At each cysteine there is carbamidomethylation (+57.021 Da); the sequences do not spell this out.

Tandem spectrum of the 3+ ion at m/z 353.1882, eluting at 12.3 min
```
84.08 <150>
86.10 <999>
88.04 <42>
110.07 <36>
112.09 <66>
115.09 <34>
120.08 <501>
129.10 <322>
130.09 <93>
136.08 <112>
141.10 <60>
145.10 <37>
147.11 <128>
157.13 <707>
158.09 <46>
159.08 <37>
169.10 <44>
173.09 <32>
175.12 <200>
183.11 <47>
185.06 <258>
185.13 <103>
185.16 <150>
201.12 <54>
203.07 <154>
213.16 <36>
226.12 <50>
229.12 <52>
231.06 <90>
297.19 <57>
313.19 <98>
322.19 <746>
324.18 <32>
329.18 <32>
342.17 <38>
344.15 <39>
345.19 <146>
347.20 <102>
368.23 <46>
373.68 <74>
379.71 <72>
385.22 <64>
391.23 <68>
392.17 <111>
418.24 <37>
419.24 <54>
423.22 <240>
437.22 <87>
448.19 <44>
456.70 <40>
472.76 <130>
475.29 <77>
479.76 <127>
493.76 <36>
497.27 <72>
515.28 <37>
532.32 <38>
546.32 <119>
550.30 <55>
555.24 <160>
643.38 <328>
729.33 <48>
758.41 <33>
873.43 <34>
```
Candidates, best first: {"ALDDPAKAEK": "almost certain, 99%"}
Chemical formula: C45H76N12O17; Calculated mass: 1056.5451 Da; Error: -2.2 ppm; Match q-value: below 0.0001; Species: Frankia alni; Residues whose order the peaks leave open: A8-E9
Fragment ions: 84.08 is Imm-K-NH3; 86.10 is Imm-L/I; 88.04 is Imm-D; 129.10 is y1-H2O; 130.09 is y1-NH3; 141.10 is int PA-CO; 147.11 is y1; 157.13 is a2; 169.10 is int PA; 185.13 is b2; 201.12 is int LD-CO; 203.07 is int DD-CO; 229.12 is int LD; 231.06 is int DD; 297.19 is int PAK; 313.19 is y6-H2O++; 322.19 is y6++; 329.18 is y3-H2O; 344.15 is int LDD; 347.20 is y3; 368.23 is int PAKA; 379.71 is y7++; 437.22 is y8++; 475.29 is y4; 493.76 is y9++; 497.27 is int PAKAE; 546.32 is y5; 643.38 is y6; 758.41 is y7; 873.43 is y8

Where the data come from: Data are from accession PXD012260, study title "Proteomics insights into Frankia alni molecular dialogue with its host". Organism(s): Frankia alni ACN14a. Experimental condition: strain: ACN14a. Peptides were generated by digestion with trypsin. The instrument used was Q Exactive.